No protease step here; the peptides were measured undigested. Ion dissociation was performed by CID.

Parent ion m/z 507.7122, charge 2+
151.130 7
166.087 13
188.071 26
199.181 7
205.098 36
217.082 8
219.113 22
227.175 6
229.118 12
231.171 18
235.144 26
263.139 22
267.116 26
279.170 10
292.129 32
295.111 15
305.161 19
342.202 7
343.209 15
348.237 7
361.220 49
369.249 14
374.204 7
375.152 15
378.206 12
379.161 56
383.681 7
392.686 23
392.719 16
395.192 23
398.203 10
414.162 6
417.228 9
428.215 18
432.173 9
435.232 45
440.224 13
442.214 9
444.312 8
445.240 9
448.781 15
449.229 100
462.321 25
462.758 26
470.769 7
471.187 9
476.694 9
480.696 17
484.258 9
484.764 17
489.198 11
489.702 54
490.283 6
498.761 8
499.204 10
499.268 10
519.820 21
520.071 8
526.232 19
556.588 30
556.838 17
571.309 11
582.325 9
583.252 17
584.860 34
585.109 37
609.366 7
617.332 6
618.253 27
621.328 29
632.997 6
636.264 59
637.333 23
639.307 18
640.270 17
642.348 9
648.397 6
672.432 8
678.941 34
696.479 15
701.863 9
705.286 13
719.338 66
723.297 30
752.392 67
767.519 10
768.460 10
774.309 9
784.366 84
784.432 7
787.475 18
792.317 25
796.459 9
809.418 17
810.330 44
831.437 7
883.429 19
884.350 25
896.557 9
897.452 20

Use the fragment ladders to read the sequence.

The precursor sits at m/z 507.7122 with charge 2+, so the neutral mass is 1013.410 Da.

y series from the C-terminal end, starting value H2O + H+ (19.018):
y1 205.098: +186.080 = W
y2 292.129: +87.031 = S
y3 379.161: +87.032 = S
y4 526.232: +147.071 = F
y5 583.252: +57.020 = G
y6 640.270: +57.018 = G
Interval from the last y ion to the full peptide (MH+): 374.15 = a gap of unknown composition

Take a proton (1.007) as the start and read the b series from the N-terminus:
b2 217.082: +216.075 = a gap (could be C + L/I, or D + T, or E + S, in either order)
b4 375.152: +158.070 = a gap (could be A + S, or G + T, in either order)
b5 432.173: +57.021 = G
b6 489.198: +57.025 = G
b7 636.264: +147.066 = F
b8 723.297: +87.033 = S
b9 810.330: +87.033 = S
Last b ion to whole peptide (MH+, less water): 186.08 = W

Combined: [216.075][158.070]GGFSSW. These steps give only the mass of each gap.

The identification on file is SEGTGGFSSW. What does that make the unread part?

216.075 = SE (calculated 216.075)
158.070 = GT (calculated 158.069)
The peptide's calculated mass is 1013.409 Da.

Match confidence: high, 99%
Ions assigned:
205.098	y_1+
217.082	b_2+
292.129	y_2+
375.152	b_4+
379.161	y_3+
414.162	b_5-H2O+
432.173	b_5+
471.187	b_6-H2O+
489.198	b_6+
499.204	p-NH3++
526.232	y_4+
583.252	y_5+
618.253	b_7-H2O+
636.264	b_7+
640.270	y_6+
705.286	b_8-H2O+
723.297	b_8+
792.317	b_9-H2O+
810.330	b_9+
Apparently also in the isolation window: SMTLAIHEI, charge 2, m/z 507.77; its peaks: y_3+ 398.203, y_5+ 582.325, b_6+ 617.332, y_7+ 796.459